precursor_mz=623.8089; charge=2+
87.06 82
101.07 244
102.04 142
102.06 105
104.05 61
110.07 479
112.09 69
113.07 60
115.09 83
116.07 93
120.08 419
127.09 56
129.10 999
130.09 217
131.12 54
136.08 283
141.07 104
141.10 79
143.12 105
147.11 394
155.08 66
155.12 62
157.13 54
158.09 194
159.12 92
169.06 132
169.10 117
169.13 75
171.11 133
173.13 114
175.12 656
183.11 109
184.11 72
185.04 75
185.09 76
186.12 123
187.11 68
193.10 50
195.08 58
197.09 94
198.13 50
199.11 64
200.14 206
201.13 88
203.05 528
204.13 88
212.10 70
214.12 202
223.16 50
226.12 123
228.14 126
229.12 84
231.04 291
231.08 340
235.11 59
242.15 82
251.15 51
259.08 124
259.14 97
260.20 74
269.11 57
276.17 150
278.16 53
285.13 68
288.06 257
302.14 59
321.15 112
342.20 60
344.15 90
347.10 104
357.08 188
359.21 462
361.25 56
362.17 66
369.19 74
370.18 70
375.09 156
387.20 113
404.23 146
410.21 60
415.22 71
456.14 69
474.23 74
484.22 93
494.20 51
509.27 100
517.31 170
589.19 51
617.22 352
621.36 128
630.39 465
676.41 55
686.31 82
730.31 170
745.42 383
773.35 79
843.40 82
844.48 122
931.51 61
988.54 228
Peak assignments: 175.12 [y1 +R] | 276.17 [y2 +T] | 404.23 [y3 +Q] | 517.31 [y4 +L] | 630.39 [y5 +L] | 745.42 [y6 +D] | 844.48 [y7 +V] | 931.51 [y8 +S] | 988.54 [y9 +G] | 259.08 [b2 +M(ox)E(-h2o)] | 617.22 [b6] | 730.31 [b7 +L] | 843.40 [b8 +L] | 158.09 [y1-NH3] | 259.14 [y2-NH3] | 387.20 [y3-NH3] | 195.08 [b2-CH4SO] | 231.08 [a2] | 302.14 [internal SVD] | 415.22 [internal SVDL] | 101.07 [immonium Q] | 104.05 [immonium M] | 112.09 [immonium R-NH3]
ID: M(ox)E(-h2o)GSVDLLQTR
P(correct): 90%
Formula: C51H87N15O19S | Calculated monoisotopic mass: 1245.6023 Da | Cleavages seen: 9 of 10 | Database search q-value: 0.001 | Measured neutral mass: 1245.603 Da

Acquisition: The sample derives from Mus musculus. Conditions of this sample: strain: C57BL/6J; material: retina; extract: global proteome (no glycan enrichment). Protein cleavage by trypsin. Acquired on LTQ Orbitrap Velos with HCD.